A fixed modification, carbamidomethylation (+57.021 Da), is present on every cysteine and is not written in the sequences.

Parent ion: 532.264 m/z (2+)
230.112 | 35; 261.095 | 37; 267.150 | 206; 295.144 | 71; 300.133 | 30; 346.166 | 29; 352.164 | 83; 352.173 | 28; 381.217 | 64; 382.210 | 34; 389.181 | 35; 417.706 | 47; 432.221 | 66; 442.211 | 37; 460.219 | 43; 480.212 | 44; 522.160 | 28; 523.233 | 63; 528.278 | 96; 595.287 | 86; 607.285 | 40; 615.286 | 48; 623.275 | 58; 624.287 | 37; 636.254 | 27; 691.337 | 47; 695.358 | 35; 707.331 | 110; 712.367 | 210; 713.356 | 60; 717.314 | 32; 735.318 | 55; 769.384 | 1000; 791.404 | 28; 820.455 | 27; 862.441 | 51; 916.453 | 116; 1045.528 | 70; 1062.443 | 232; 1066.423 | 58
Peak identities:
ion	m/z
a2	267.150
b2	295.144
b3	352.164
y3	381.217
int FGPS	389.181
y4	528.278
y6	712.367
y7	769.384
y8	916.453
Interpretation: FFGPSFAYK (prob. 0.99)
Mods: none
Monoisotopic mass: 1062.5175 Da
Matched intensity: 54%
Bond coverage: 5 of 8
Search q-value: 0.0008
Protein match: DUF3472 domain-containing protein (Amuc_1603, B2ULN6)
Residues: 211-219
Species: Akkermansia muciniphila
Termini: one end was not made by the enzyme
Residues the ladder does not order: P4-S5, A7-K9

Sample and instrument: Sample organism: Akkermansia muciniphila ATCC BAA-835. Conditions of this sample: strain: ATCC BAA-835; treatment: monoculture; medium: BHI base medium; material: cell pellet; time: 24 h. Digestion: trypsin. Analysis was carried out on timsTOF Pro.